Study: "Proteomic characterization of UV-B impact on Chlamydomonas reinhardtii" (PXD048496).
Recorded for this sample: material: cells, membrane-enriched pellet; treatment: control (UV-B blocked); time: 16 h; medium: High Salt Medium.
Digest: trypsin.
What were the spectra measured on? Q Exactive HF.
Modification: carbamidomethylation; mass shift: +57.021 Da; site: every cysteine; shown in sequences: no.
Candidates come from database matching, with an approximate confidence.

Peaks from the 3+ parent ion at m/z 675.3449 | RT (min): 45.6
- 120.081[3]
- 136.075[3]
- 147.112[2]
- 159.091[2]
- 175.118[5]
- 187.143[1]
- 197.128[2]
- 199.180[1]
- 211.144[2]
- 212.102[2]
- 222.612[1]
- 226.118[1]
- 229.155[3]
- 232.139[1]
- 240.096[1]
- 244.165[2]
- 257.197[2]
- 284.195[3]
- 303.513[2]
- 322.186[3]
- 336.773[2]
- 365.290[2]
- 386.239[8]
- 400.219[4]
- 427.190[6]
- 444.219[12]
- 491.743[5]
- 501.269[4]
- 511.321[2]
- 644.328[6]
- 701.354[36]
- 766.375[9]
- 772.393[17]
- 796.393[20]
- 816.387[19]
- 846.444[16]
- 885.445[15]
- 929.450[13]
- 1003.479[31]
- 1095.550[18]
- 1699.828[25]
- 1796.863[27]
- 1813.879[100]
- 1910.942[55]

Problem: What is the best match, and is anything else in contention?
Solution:
1. LPNTTRPEWLDGSLPGDR (prob. 99%)

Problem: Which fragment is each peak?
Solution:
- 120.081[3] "unassigned"
- 136.075[3] "unassigned"
- 147.112[2] "unassigned"
- 159.091[2] "Imm-W"
- 175.118[5] "y1+"
- 187.143[1] "unassigned"
- 197.128[2] "unassigned"
- 199.180[1] "unassigned"
- 211.144[2] "b2+"
- 212.102[2] "int. PN"
- 222.612[1] "y4++"
- 226.118[1] "unassigned"
- 229.155[3] "unassigned"
- 232.139[1] "unassigned"
- 240.096[1] "unassigned"
- 244.165[2] "unassigned"
- 257.197[2] "unassigned"
- 284.195[3] "unassigned"
- 303.513[2] "unassigned"
- 322.186[3] "unassigned"
- 336.773[2] "unassigned"
- 365.290[2] "unassigned"
- 386.239[8] "unassigned"
- 400.219[4] "unassigned"
- 427.190[6] "y4-NH3+"
- 444.219[12] "y4+"
- 491.743[5] "unassigned"
- 501.269[4] "unassigned"
- 511.321[2] "unassigned"
- 644.328[6] "y6+"
- 701.354[36] "y7+"
- 766.375[9] "unassigned"
- 772.393[17] "unassigned"
- 796.393[20] "unassigned"
- 816.387[19] "y8+"
- 846.444[16] "unassigned"
- 885.445[15] "unassigned"
- 929.450[13] "unassigned"
- 1003.479[31] "unassigned"
- 1095.550[18] "b9+"
- 1699.828[25] "y15+"
- 1796.863[27] "y16-NH3+"
- 1813.879[100] "y16+"
- 1910.942[55] "y17+"